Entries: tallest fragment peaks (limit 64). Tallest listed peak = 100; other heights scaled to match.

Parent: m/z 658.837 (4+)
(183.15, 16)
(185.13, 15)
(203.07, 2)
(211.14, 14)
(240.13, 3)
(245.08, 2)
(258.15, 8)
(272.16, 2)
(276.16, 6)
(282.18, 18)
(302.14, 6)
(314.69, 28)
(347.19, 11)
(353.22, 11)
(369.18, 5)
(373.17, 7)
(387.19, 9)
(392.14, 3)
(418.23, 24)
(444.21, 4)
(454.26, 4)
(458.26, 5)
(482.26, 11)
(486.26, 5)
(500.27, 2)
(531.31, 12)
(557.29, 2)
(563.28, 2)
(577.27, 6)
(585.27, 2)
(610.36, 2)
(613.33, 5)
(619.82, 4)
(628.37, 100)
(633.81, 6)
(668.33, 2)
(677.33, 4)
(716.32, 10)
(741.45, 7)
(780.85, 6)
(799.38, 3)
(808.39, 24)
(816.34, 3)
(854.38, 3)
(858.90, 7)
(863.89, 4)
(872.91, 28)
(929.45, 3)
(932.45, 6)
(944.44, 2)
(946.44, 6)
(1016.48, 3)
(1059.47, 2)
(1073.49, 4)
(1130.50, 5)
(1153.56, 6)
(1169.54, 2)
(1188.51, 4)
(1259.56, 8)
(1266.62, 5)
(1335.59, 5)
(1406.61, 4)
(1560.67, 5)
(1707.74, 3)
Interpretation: AISDVADKESHLSFDEFLPLAAEK [fairly high]
PTMs: none | Calculated mass: 2631.3068 Da | Explained intensity: 81% | Bond coverage: 18 of 23 | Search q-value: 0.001 | Precursor neutral mass: 2631.319 Da
What each peak is:
(183.15, 16) "internal LP-28"
(185.13, 15) "b2"
(203.07, 2) "internal SD"
(211.14, 14) "internal LP"
(240.13, 3) "unassigned"
(245.08, 2) "internal DE"
(258.15, 8) "y2-18"
(272.16, 2) "b3"
(276.16, 6) "y2"
(282.18, 18) "internal PLA"
(302.14, 6) "internal SDV"
(314.69, 28) "y6(2+)"
(347.19, 11) "y3"
(353.22, 11) "internal PLAA"
(369.18, 5) "b4-18"
(373.17, 7) "internal DKE"
(387.19, 9) "b4"
(392.14, 3) "unassigned"
(418.23, 24) "y4"
(444.21, 4) "internal ADKE"
(454.26, 4) "unassigned"
(458.26, 5) "a5"
(482.26, 11) "internal PLAAE"
(486.26, 5) "b5"
(500.27, 2) "y9-18(2+)"
(531.31, 12) "y5"
(557.29, 2) "b6"
(563.28, 2) "unassigned"
(577.27, 6) "b11(2+)"
(585.27, 2) "unassigned"
(610.36, 2) "y6-18"
(613.33, 5) "unassigned"
(619.82, 4) "unassigned"
(628.37, 100) "y6"
(633.81, 6) "b12(2+)"
(668.33, 2) "b13-18(2+)"
(677.33, 4) "b13(2+)"
(716.32, 10) "unassigned"
(741.45, 7) "y7"
(780.85, 6) "unassigned"
(799.38, 3) "b15-18(2+)"
(808.39, 24) "b15(2+)"
(816.34, 3) "unassigned"
(854.38, 3) "unassigned"
(858.90, 7) "unassigned"
(863.89, 4) "b16-18(2+)"
(872.91, 28) "b16(2+)"
(929.45, 3) "b9"
(932.45, 6) "unassigned"
(944.44, 2) "unassigned"
(946.44, 6) "b17(2+)"
(1016.48, 3) "b10"
(1059.47, 2) "unassigned"
(1073.49, 4) "unassigned"
(1130.50, 5) "unassigned"
(1153.56, 6) "b11"
(1169.54, 2) "unassigned"
(1188.51, 4) "unassigned"
(1259.56, 8) "unassigned"
(1266.62, 5) "b12"
(1335.59, 5) "unassigned"
(1406.61, 4) "unassigned"
(1560.67, 5) "unassigned"
(1707.74, 3) "unassigned"

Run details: Digestion was done with trypsin. What were the spectra measured on? Q Exactive HF.